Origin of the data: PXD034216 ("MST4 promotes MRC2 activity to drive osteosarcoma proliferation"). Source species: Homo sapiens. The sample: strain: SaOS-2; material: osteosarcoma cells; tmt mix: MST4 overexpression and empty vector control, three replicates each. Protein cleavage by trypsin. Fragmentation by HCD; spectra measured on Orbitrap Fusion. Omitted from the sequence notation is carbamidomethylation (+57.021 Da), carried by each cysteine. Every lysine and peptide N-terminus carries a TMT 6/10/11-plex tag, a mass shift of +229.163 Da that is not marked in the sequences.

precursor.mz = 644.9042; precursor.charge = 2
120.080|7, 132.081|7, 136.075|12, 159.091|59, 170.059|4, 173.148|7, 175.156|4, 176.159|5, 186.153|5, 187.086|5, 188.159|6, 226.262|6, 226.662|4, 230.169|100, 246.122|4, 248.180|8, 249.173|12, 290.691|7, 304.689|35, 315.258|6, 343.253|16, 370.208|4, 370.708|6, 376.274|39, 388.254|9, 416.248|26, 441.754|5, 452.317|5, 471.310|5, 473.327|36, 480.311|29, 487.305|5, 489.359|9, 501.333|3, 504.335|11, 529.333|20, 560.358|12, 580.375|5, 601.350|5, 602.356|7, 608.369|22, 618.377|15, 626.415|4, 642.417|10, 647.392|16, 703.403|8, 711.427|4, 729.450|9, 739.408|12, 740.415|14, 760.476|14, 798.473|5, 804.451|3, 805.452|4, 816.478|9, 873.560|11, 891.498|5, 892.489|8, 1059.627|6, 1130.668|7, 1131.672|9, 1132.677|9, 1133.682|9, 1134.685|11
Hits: {"WLLSSPK": "confident"}
Molecular formula: C56[13C]8H103N11[15N]2O14
Calculated mass: 1287.7957 Da
Precursor error: -1.4 ppm
Share of listed intensity explained: 48%
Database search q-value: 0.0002
From protein: Integrator complex assembly factor BRAT1 (BRAT1, Q6PJG6)
Location: 477-483
Neutral mass: 1287.794 Da
Peak labels:
tag ion	230.169
immonium W	159.091
y1	376.274
y2	473.327
b1	416.248
b2	529.333
y4	647.392
y5	760.476
y3	560.358
y6	873.560
b3	642.417
b4	729.450
b5	816.478
a1	388.254
b5-H2O	798.473
a2	501.333